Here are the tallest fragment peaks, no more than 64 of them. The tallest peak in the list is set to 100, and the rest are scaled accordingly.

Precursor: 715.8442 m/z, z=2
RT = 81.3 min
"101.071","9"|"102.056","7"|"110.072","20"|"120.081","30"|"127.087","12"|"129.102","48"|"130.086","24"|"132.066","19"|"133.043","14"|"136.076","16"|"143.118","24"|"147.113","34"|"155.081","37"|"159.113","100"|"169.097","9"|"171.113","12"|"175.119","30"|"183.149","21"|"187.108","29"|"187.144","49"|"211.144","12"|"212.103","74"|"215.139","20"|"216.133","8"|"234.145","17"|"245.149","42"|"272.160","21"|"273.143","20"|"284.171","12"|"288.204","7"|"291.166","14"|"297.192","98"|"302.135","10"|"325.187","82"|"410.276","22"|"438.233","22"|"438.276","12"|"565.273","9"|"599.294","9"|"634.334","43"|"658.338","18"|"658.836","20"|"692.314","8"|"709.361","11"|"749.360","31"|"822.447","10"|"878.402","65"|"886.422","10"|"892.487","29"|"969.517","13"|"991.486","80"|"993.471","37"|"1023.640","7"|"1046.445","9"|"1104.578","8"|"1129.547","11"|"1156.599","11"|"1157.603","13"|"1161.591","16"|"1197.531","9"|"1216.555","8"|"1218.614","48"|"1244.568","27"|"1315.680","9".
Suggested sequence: SVDC(+57.02)FLRDFGSK
Estimated probability: 90%
Could also be: -
Modified residues: carbamidomethylation on C4
Theoretical neutral mass: 1429.6660 Da
Precursor error: +5.5 ppm
Share of listed intensity explained: 28%
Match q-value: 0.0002
Order taken from the database: S1-V2, R7-D8
Ion assignments:
147.113,y1 +K
234.145,y2 +S
291.166,y3 +G
438.233,y4 +F
709.361,y6 +RD
822.447,y7 +L
969.517,y8 +F
1129.547,y9 +C(+57.02)
565.273,y9++
1244.568,y10 +D
187.108,b2 +SV
302.135,b3 +D
1197.531,b10
129.102,y1-H2O
130.086,y1-NH3
216.133,y2-H2O
169.097,b2-H2O
159.113,a2
120.081,immonium F
133.043,immonium C(cam)
Apparently also in the isolation window: IPGGIIEDSC(+57.02)VLR, charge 2, m/z 714.88; its peaks: y1 175.119, b2 211.144, y2 288.204, b4 325.187, y5 634.334, y6 749.360, y7 878.402, y8 991.486, y9 1104.578, y10 1161.591, y11 1218.614

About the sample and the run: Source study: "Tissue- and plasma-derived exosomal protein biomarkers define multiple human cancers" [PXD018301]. Species listed for the study: Homo sapiens and Mus musculus. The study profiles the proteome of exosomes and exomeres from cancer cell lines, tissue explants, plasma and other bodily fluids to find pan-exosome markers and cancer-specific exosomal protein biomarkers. Sample conditions: strain: Pan02 (pancreatic cancer cell line); material: exosomes from cell culture supernatant; extract: sequential ultracentrifugation, tryptic digest. The proteins had been digested by trypsin. Fragmentation by HCD.